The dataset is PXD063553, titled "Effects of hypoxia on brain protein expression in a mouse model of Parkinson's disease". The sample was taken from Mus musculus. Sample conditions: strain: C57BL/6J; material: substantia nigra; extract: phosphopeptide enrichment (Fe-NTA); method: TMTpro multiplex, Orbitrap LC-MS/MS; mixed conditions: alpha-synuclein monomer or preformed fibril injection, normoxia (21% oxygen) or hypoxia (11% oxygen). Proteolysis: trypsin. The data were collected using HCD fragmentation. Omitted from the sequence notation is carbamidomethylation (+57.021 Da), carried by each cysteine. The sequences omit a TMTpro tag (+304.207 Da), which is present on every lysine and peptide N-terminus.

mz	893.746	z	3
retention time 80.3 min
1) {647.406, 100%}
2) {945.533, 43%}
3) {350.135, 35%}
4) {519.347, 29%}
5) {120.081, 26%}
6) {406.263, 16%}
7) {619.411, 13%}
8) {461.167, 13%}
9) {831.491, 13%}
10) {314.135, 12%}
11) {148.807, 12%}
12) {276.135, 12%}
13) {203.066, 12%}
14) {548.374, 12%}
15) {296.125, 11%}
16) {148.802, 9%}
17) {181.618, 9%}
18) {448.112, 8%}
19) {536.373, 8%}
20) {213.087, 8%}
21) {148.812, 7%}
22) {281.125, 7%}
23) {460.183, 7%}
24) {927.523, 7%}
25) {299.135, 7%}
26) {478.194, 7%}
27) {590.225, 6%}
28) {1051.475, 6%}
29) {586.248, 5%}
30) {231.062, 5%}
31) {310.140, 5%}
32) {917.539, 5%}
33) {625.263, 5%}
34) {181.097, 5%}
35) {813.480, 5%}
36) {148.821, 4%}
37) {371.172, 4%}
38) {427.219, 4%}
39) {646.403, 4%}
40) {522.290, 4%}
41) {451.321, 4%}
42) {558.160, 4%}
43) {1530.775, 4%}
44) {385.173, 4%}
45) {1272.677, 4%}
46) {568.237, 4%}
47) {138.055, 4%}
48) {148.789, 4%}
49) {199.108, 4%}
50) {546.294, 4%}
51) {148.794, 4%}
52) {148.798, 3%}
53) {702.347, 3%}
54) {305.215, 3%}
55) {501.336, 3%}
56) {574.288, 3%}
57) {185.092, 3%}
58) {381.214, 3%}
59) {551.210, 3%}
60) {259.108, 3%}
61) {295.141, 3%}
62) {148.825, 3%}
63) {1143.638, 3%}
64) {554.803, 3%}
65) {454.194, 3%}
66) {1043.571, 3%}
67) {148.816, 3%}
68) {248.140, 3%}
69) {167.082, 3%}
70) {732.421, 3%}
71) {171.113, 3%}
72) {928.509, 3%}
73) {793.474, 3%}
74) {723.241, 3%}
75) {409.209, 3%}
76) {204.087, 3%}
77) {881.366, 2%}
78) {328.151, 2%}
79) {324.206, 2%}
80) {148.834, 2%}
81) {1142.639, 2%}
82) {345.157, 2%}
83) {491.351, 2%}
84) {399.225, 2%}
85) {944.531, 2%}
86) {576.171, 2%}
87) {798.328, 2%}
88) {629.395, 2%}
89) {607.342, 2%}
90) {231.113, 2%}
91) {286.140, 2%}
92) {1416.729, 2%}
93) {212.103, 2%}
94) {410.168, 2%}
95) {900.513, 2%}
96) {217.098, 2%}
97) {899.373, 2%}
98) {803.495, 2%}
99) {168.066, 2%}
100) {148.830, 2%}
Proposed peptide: TLQPSNPTEGSNPDTLFQFS(ph)D - confident, 99%
Calculated mass: 2678.2074 Da
Intensity explained: 70%
Backbone bonds with an ion: 12 of 20
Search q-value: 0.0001
Protein match: Ribosomal protein S6 kinase alpha-5 (Rps6ka5, Q8C050)
Protein's organism: Mus musculus
Fragment matches:
647.406 → b3+
945.533 → b6+
350.135 → y3-H3PO4+
519.347 → b2+
120.081 → immonium F
406.263 → b1+
619.411 → a3+
831.491 → b5+
314.135 → int. PDT
276.135 → int. FQ
203.066 → y2-H3PO4+
296.125 → int. PDT-H2O
448.112 → y3+
213.087 → int. PD
281.125 → int. PSN-H2O
927.523 → b6-H2O+
299.135 → int. PSN
478.194 → y4-H3PO4+
1051.475 → y9-H3PO4+
586.248 → int. PTEGSN
310.140 → int. PTE-H2O
917.539 → a6+
625.263 → y5-H3PO4+
181.097 → int. PT-H2O
813.480 → b5-H2O+
427.219 → int. PDTL
558.160 → y4-H2O+
1530.775 → b12+
385.173 → int. PTEG
1272.677 → b9+
199.108 → int. PT
702.347 → int. PDTLFQ
305.215 → cleaved tag
501.336 → b2-H2O+
574.288 → int. PDTLF
185.092 → int. PS
1143.638 → b8+
248.140 → int. FQ-CO
167.082 → int. PS-H2O
171.113 → int. PT-CO
928.509 → b6-NH3+
723.241 → y5+
328.151 → int. PTE
491.351 → a2+
576.171 → y4+
629.395 → b3-H2O+
1416.729 → b11+
212.103 → int. NP
803.495 → a5+